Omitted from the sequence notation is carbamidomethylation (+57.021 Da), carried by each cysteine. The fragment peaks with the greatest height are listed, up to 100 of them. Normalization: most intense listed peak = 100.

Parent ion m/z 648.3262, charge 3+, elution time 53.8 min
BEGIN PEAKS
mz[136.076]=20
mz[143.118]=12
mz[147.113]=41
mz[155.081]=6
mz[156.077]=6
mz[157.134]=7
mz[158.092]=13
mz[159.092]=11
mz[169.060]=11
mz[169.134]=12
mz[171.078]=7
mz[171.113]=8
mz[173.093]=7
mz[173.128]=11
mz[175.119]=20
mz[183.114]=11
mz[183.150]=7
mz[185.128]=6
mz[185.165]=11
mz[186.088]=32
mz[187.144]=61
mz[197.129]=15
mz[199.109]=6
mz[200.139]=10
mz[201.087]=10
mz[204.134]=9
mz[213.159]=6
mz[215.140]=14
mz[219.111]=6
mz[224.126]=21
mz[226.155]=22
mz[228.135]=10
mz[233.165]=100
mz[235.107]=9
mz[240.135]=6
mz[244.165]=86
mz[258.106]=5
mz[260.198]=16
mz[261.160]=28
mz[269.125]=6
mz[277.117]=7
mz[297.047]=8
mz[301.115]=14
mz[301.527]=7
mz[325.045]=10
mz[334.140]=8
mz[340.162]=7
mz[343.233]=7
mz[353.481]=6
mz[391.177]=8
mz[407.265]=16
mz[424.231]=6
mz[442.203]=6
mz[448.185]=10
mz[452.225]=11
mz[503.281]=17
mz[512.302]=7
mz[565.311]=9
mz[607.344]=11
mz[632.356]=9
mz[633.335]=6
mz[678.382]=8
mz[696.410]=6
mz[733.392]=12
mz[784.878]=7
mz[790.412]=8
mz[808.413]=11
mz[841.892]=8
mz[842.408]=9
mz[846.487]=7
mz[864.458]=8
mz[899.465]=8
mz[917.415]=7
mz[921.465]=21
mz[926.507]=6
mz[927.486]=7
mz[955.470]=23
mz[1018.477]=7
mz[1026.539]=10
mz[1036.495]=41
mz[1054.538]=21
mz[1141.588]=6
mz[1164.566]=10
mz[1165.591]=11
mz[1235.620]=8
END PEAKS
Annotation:
y1 147.113
y3^2 204.134
a2 233.165
internal GEA 258.106
y2 260.198
b2 261.160
internal NAD 301.115
internal ADF 334.140
y3 407.265
internal NADF 448.185
y9-H2O^2 452.225
y5 607.344
y6 678.382
y15^2 784.878
y16^2 841.892
y8 864.458
y9 921.465
y10-H2O 1018.477
y10 1036.495
y12 1235.620
Peptide call: FLNADFAKN[Deamidated]GGEAAEFLK, probability 99%
Explained intensity: 32%

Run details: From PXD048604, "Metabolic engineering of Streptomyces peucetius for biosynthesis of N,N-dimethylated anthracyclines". The biological material was derived from Streptomyces peucetius subsp. caesius. Digestion enzyme: trypsin. For these measurements the instrument was Q Exactive HF and fragmentation was done by HCD.